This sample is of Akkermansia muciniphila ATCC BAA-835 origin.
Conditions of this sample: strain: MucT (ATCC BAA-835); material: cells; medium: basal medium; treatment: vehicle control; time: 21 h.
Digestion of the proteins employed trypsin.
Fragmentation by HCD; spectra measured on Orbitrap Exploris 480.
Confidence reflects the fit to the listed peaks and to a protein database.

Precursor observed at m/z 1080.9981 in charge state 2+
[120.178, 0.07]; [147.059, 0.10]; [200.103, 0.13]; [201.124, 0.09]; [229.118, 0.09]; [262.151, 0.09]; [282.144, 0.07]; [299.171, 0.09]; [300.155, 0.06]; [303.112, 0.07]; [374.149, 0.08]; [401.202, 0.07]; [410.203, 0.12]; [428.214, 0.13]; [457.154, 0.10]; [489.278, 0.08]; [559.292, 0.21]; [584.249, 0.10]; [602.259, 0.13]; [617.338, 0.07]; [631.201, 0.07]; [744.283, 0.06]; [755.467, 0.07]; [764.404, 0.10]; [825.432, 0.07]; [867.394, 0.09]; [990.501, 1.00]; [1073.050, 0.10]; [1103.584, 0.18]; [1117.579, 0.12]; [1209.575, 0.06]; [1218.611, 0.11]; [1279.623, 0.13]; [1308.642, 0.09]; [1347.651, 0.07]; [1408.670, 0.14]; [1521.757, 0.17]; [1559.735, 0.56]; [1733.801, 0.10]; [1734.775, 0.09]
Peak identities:
mz,ion
262.151,y2 +SR
489.278,y4 +NI
617.338,y5 +Q
764.404,y6 +F
990.501,y8 +PE
1103.584,y9 +I
1218.611,y10 +D
1347.651,y11 +E
1559.735,y13 +PD
867.394,y14^2 +C(+71.04)
229.118,b2 +EV
300.155,b3 +A
428.214,b4 +Q
602.259,b5 +C(+71.04)
282.144,b3-H2O
410.203,b4-H2O
584.249,b5-H2O
201.124,a2
200.103,AQ internal
299.171,VAQ internal
303.112,QC(+71.04) internal
374.149,AQC(+71.04) internal
457.154,PDED internal
Proposed peptides:
- EVAQC(+71.04)PDEDIPEFQNISR (confidence 90%)
Molecular formula: C91H141N25O34S | Monoisotopic mass: 2159.9793 Da | Precursor error: +1.1 ppm | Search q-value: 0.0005 | Source protein: UTP--glucose-1-phosphate uridylyltransferase (Amuc_1741, B2UMK3) | Location: 266-283 | Species: Akkermansia muciniphila | Neutral mass: 2159.982 Da | Order not shown by the fragments: E1-V2, P6-D7, P11-E12, N15-I16, S17-R18